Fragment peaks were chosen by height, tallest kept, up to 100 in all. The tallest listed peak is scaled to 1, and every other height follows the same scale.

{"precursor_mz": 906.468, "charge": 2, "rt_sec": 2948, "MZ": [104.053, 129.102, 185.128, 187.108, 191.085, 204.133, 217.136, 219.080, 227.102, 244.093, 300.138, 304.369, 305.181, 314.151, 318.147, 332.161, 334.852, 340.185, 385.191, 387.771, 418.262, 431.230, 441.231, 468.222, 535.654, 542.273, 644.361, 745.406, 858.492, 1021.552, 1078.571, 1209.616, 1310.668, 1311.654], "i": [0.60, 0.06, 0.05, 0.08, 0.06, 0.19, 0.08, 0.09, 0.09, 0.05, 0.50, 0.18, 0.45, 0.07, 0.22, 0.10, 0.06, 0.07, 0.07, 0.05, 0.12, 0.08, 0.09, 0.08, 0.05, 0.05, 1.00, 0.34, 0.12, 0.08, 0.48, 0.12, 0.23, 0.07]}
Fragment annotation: y6 (644.361); imm(M) (104.053); b3-H2O (300.138); y10 (1078.571); y3 (305.181); y7 (745.406); y12 (1310.668); b3 (318.147); y2 (204.133); y4 (418.262); y8 (858.492); y11 (1209.616); int. SML (332.161); int. ITPE (441.231); int. SM (219.080); int. PE (227.102); y9 (1021.552); b2 (187.108); b4 (431.230); int. PEI (340.185); int. SML-H2O (314.151); y1-H2O (129.102); int. SM-CO (191.085); int. LA (185.128)
Peptide call: VSMLATMGYITPEITGK - 0.60; else VSMLATMGYITPELTGK - 0.40
Measured neutral mass: 1810.921 Da

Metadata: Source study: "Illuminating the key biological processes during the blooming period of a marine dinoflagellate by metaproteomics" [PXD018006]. Species of origin: Prorocentrum donghaiense. The sample: material: cells (field phytoplankton); setting: coastal sea, dinoflagellate bloom area; extract: tryptic peptides, high-pH reversed-phase fraction. Enzyme used for proteolysis: trypsin. The fragmentation method was HCD, and the measurements were made on Q Exactive HF.